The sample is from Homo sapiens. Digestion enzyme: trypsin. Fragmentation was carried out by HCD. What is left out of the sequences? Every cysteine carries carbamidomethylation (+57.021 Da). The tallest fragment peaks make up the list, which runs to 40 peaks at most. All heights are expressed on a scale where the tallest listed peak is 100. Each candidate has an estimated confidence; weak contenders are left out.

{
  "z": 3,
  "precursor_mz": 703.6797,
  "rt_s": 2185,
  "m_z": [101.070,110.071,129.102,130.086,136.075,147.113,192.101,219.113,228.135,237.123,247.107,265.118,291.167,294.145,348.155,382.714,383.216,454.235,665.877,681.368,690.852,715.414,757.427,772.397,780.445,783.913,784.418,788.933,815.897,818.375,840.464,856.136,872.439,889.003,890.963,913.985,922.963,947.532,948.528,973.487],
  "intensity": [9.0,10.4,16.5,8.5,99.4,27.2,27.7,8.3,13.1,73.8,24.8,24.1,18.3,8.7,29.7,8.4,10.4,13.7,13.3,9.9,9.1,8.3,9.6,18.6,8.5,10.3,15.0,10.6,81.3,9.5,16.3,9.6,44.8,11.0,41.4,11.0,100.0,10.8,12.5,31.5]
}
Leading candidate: YTTLSYRAPEM(+15.99)VNLYSGK, 0.99
Mods: oxidation on M11
Calculated mass: 2108.0248 Da
Intensity explained: 71%
Backbone bonds with an ion: 8 of 17
From protein: AP2-associated protein kinase 1 (AAK1, Q2M2I8)
Organism: Homo sapiens
Stretches of unproven order: S5-Y6, R7-L14, S16-G17
Labelled peaks: y1 at 147.11, y3 at 291.17, y4 at 454.24, y12++ at 690.85, y14++ at 815.90, y15++ at 872.44, y16++ at 922.96, y17++ at 973.49, b2 at 265.12, y1-H2O at 129.10, y1-NH3 at 130.09, y16-CH4SO++ at 890.96, b2-H2O at 247.11, b3-H2O at 348.16, a2 at 237.12, internal-NL at 228.14, Y immonium at 136.08